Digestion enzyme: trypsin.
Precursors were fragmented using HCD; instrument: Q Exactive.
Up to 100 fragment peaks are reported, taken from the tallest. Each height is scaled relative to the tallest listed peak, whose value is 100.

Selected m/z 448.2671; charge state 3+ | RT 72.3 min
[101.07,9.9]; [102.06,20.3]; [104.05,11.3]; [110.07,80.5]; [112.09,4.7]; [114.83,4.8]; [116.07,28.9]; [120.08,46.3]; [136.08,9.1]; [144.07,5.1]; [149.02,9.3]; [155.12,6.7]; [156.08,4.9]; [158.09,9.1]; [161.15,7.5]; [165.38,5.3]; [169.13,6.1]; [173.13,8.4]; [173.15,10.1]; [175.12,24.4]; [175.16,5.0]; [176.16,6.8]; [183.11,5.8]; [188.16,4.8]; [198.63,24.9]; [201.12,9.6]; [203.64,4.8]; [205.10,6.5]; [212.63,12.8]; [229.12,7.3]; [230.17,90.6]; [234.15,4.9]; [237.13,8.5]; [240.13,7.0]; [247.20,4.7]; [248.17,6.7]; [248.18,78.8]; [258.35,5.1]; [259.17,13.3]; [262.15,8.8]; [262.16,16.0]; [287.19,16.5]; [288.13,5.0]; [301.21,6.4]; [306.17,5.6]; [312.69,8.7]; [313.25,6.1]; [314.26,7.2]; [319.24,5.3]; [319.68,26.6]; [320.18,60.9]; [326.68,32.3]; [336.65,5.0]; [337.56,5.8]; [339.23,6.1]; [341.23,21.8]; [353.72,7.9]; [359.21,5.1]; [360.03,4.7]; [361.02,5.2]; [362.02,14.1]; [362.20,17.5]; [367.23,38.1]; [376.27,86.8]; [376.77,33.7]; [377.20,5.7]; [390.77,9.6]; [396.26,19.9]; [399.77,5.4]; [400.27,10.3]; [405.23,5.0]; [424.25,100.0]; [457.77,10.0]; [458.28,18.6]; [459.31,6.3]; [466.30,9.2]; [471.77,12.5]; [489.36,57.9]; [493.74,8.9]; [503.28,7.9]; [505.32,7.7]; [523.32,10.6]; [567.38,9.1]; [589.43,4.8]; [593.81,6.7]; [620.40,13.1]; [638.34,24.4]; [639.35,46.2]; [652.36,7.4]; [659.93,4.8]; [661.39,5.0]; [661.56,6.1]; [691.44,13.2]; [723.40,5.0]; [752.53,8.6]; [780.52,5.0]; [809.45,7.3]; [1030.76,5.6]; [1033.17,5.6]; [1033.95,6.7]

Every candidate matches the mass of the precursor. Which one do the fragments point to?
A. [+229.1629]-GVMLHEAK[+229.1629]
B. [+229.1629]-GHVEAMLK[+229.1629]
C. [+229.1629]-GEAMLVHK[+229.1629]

Select B ([+229.1629]-GHVEAMLK[+229.1629]).

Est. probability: 99%
Annotated peaks: 102.06 (E immonium); 104.05 (M immonium); 110.07 (H immonium); 212.63 (b2 2+); 230.17 (tag ion); 262.16 (b3 2+); 287.19 (b1); 326.68 (b4 2+); 362.20 (b5 2+); 376.27 (y1); 396.26 (a2); 424.25 (b2); 489.36 (y2); 523.32 (b3); 620.40 (y3); 652.36 (b4); 691.44 (y4); 723.40 (b5)